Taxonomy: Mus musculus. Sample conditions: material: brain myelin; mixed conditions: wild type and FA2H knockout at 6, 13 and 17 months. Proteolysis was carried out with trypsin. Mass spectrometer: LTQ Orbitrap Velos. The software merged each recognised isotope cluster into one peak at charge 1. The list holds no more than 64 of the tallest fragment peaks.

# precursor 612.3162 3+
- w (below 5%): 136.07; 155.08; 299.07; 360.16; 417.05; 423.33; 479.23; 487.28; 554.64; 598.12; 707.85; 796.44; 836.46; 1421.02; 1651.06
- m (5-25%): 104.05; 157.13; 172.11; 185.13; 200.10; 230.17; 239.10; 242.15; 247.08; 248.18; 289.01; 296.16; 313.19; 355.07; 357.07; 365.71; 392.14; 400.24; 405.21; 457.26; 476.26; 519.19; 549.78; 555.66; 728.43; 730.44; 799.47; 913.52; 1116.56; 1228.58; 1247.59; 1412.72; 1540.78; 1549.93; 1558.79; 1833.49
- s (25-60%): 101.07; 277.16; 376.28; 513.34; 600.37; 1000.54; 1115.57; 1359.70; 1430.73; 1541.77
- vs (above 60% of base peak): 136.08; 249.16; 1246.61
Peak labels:
y1 +K(tmt) 376.28
y2 +H 513.34
y3 +S 600.37
y4 +Q 728.43
y5 +A 799.47
y5 2+ 400.24
y6 2+ +N 457.26
y7 +S 1000.54
y8 +D 1115.57
y9 +M 1246.61
y10 +I 1359.70
y11 +A 1430.73
y12 +Q 1558.79
b2 +YL 277.16
b3 +Q 405.21
b4 +A 476.26
y8-NH3 2+ 549.78
y11-H2O 1412.72
y12-H2O 1540.78
y12-NH3 1541.77
a2 249.16
AI-CO internal 157.13
QA-CO internal 172.11
AI internal 185.13
QA internal 200.10
LQ internal 242.15
MD internal 247.08
LQA internal 313.19
IMD internal 360.16
Imm-Q 101.07
Imm-M 104.05
Imm-Y 136.08
intact tag 230.17
Suggested sequence: YLQAIMDSNAQSHK(tmt)
Est. probability: 99%
Molecular formula: C76[13C]4H128N21[15N]O25S; Precursor mass error: +1.2 ppm; Backbone bonds with an ion: 12 of 13; Protein match: Phosphatidylinositol-3,5-bisphosphate 3-phosphatase MTMR2 (Mtmr2, Q9Z2D1); Residues: 302-315; Measured neutral mass: 1833.927 Da